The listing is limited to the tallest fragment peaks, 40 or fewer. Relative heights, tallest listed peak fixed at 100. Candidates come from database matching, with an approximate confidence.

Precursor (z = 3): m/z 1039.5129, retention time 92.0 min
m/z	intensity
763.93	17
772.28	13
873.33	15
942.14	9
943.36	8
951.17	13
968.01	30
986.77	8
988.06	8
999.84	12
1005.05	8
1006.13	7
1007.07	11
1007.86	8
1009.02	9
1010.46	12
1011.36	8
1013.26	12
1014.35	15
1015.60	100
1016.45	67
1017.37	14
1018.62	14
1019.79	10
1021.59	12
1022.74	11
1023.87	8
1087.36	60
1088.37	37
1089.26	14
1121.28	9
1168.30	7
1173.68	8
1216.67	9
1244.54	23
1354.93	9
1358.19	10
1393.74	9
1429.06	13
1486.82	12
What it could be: unknown

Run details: Proteolysis was carried out with trypsin. Fragmentation by CID. Fragment m/z values are accurate only to about 0.5.